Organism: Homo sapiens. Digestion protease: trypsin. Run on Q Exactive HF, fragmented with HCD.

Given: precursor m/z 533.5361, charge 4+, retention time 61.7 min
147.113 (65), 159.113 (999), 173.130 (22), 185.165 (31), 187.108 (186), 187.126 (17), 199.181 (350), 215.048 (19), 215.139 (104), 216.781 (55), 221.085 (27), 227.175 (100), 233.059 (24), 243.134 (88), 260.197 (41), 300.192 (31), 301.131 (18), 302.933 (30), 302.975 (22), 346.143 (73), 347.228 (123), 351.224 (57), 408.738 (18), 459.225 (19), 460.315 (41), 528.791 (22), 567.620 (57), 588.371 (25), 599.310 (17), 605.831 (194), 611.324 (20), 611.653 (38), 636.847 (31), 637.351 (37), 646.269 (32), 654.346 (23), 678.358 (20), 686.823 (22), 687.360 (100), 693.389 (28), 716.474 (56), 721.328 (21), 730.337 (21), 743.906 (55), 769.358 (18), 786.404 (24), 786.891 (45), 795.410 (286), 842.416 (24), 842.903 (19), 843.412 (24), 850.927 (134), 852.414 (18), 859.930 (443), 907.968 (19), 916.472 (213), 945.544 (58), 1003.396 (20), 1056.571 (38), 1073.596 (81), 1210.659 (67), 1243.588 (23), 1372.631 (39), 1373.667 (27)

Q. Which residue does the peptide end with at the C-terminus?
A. K = lysine.

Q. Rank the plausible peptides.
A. {"SVILECLYHQNDKQISIK": "99%"}

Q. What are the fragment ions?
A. y1 at 147.11, y2 at 260.20, y3 at 347.23, y4 at 460.32, y5 at 588.37, y6 at 716.47, y8 at 945.54, y9 at 1073.60, y10 at 1210.66, y10++ at 605.83, y11++ at 687.36, y12++ at 743.91, y13++ at 795.41, y14++ at 859.93, y15++ at 916.47, y15+++ at 611.32, b2 at 187.11, b3 at 300.19, y9-NH3 at 1056.57, y9-NH3++ at 528.79, y11-H2O++ at 678.36, y13-H2O++ at 786.40, y13-NH3++ at 786.89, y14-H2O++ at 850.93, y15-NH3++ at 907.97, a2 at 159.11, internal-IL-CO at 199.18, internal-EC-H2O at 215.05, internal-LE-CO at 215.14, internal-IL at 227.18, internal-EC at 233.06, internal-LE at 243.13, internal-YH at 301.13, internal-LEC at 346.14, internal-ILEC at 459.23, y15+++ iso1 at 611.65

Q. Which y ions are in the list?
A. y1, y2, y3, y4, y5, y6, y8, y9, y10, y11, y12, y13, y14 and y15.

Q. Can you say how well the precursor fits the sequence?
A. m/z (calc) = 533.5359; error = +0.5 ppm.

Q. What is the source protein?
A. Histone acetyltransferase KAT6A (KAT6A, Q92794), residues 697 to 714.